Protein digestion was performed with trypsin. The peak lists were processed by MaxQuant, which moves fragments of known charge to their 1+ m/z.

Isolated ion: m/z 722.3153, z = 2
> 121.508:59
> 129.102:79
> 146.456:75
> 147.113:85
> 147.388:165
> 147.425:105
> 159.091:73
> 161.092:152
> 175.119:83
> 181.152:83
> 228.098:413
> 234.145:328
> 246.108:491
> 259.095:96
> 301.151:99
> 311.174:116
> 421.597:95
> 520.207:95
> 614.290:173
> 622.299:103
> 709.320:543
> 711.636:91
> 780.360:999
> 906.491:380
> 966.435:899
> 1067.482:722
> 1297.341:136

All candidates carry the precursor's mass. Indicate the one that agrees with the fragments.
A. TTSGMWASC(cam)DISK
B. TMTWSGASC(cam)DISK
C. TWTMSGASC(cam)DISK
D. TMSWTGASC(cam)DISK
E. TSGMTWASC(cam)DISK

E, sequence TSGMTWASC(cam)DISK. b and y ion matches: 5 for A, 4 for B, 4 for C, 4 for D and 7 for E.

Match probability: 0.99
Marked peaks: 129.10 -> y1-H2O | 147.11 -> y1 | 159.09 -> Imm-W | 161.09 -> a2 | 228.10 -> b3-H2O | 234.15 -> y2 | 246.11 -> b3 | 709.32 -> y6 | 780.36 -> y7 | 966.44 -> y8 | 1067.48 -> y9